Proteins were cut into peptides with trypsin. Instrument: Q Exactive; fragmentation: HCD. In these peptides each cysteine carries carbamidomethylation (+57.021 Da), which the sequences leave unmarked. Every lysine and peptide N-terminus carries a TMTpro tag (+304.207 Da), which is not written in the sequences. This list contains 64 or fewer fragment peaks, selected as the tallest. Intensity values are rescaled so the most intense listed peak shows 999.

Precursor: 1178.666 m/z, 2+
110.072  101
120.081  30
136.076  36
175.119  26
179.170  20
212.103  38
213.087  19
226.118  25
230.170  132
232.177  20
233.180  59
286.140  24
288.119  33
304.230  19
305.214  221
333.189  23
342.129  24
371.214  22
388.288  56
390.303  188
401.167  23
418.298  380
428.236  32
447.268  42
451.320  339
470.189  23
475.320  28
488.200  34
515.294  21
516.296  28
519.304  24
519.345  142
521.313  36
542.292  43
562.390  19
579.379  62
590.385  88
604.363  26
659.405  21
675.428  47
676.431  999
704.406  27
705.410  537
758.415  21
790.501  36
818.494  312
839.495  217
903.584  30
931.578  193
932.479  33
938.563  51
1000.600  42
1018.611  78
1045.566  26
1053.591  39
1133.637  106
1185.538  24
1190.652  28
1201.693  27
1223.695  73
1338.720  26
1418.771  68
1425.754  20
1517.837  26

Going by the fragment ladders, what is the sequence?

The neutral mass of the precursor (m/z 1178.666, 2+) is 2355.317 Da.

y ions: C-terminus first, starting mass water plus a proton (19.018):
y1 451.320: +432.302 = K(+304.21)
y2 579.379: +128.059 = Q
y3 676.431: +97.052 = P
y4 839.495: +163.064 = Y
y5 938.563: +99.068 = V
y6 1053.591: +115.028 = D
y8 1223.695: +170.104 = a gap consistent with A + V, or G + L/I
y9 1338.720: +115.025 = tentatively D
y10 1425.754: +87.034 = S
Intact peptide (MH+) less the final y ion: 930.57 = a gap (residues unknown)

With a proton (1.007) as the starting point, the b ladder from the N-terminus reads:
b1 418.298: +417.291 = L/I with the terminal +304.21
b2 519.345: +101.047 = T
b3 590.385: +71.040 = A
b4 705.410: +115.025 = D
b5 818.494: +113.084 = L/I
b6 931.578: +113.084 = L/I
b7 1018.611: +87.033 = S
b8 1133.637: +115.026 = tentatively D
b9 1190.652: +57.015 = G
b11 1418.771: +228.119 = a gap consistent with D + L/I, or E + V
b12 1517.837: +99.066 = V

Joining the ladders at b 1190.652 and y 1053.591: 113.09 = L/I

What the steps support is LTADLLS(115.026 Da)GLDVYPQK; they leave the rest open. Any L could be I.

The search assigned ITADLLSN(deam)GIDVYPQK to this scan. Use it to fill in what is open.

N(deam) weighs 115.027, for the gap of 115.026.
The peptide's calculated mass is 2355.318 Da.

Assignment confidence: 0.99
Peak identities:
m/z 136.076: Imm-Y
m/z 226.118: internal PQ
m/z 286.140: internal N(deam)GI
m/z 288.119: internal TAD
m/z 305.214: cleaved tag
m/z 390.303: a1
m/z 401.167: internal N(deam)GID
m/z 418.298: b1
m/z 451.320: y1
m/z 519.345: b2
m/z 562.390: a3
m/z 579.379: y2
m/z 590.385: b3
m/z 659.405: y3-NH3
m/z 676.431: y3
m/z 705.410: b4
m/z 790.501: a5
m/z 818.494: b5
m/z 839.495: y4
m/z 903.584: a6
m/z 931.578: b6
m/z 938.563: y5
m/z 1000.600: b7-H2O
m/z 1018.611: b7
m/z 1053.591: y6
m/z 1133.637: b8
m/z 1190.652: b9
m/z 1223.695: y8
m/z 1338.720: y9
m/z 1418.771: b11
m/z 1425.754: y10
m/z 1517.837: b12